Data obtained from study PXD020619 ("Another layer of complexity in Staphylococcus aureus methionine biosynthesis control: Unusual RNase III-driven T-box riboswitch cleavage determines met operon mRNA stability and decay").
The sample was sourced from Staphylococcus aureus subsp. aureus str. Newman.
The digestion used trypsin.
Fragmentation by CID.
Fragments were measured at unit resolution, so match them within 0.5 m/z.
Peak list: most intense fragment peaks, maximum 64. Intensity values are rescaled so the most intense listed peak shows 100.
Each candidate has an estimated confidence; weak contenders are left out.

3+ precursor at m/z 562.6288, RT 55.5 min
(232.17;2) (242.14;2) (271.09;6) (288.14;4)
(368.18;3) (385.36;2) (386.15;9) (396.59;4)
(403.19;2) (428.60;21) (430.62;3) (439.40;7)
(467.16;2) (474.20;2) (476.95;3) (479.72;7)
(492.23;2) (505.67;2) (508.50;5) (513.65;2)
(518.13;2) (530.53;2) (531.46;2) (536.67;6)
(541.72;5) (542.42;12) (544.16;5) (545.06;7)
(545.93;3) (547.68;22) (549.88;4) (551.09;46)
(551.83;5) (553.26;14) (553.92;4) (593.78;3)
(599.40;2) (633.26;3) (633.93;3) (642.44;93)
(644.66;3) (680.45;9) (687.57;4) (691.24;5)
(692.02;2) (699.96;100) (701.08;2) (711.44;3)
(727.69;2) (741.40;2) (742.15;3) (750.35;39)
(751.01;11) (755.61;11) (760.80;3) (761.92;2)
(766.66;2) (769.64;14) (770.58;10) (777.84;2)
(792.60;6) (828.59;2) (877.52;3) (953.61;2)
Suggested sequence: WTDPNNR[+10.0083]PEQGLLK[+8.0142] - 99%
Calculated monoisotopic mass: 1684.8652 Da | Mass error: -0.4 ppm | Cleavages seen: 4 of 13 | From protein: 3-isopropylmalate dehydrogenase (leuB, P65100) | Protein positions: 79-92 | Measured neutral mass: 1684.865 Da
Peak assignments:
288.14  b2
386.15  b3-17
428.60  y11^3
642.44  y11^2
699.96  y12^2
750.35  y13^2
792.60  y7